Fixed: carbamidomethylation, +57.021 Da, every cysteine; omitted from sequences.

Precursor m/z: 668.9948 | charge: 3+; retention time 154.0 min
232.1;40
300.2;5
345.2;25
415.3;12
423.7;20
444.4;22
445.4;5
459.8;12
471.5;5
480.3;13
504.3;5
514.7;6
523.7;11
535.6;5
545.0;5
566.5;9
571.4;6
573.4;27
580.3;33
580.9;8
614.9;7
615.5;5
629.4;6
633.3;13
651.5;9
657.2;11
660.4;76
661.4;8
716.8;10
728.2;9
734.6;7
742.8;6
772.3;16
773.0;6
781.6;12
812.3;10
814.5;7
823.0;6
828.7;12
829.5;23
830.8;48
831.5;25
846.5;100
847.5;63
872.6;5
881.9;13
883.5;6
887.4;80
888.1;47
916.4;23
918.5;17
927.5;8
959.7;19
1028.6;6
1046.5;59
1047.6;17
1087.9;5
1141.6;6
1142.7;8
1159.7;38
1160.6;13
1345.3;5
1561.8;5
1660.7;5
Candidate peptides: {"NEMEETIAQIWSEVLGR": "very strong, 99%"}
PTMs: none; Monoisotopic mass: 2003.9622 Da; Error: +0.2 ppm; Cleavages seen: 13 of 16
Identified fragments:
846.5: y7
887.4: b15(2+)
660.4: y6
1046.5: b9
830.8: b14(2+)
232.1: y2
1159.7: b10
580.3: b10(2+) or y10(2+)
573.4: y5
345.2: y3
829.5: y7-17 or b7-18
916.4: b16(2+)
444.4: y4
423.7: y7(2+)
959.7: y8
1047.6: b9 isotope
918.5: b8
772.3: b13-18(2+)
480.3: y8(2+)
881.9: y15(2+)
1160.6: b10 isotope
633.3: b5
459.8: b8(2+)
781.6: b13(2+)
523.7: b9(2+)
716.8: b12(2+)
661.4: y6 isotope
734.6: b6
514.7: b9-18(2+)
1028.6: b9-18
1087.9: y9
535.6: y9-18(2+)
1561.8: b13
445.4: y4 isotope
504.3: b4
471.5: y8-18(2+)
872.6: y15-18(2+)
1660.7: b14

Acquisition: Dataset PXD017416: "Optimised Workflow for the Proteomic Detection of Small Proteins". The sample derives from Bacillus subtilis subsp. subtilis str. 168. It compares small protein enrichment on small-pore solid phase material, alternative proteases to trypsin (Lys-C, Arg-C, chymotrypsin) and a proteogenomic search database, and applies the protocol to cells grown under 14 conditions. The sample: strain: 168 trp+; material: cells; extract: trypsin digest; method: LTQ Orbitrap Elite, CID. Digestion enzyme: trypsin. The data were collected using CID fragmentation. Fragments were measured at unit resolution, so match them within 0.5 m/z.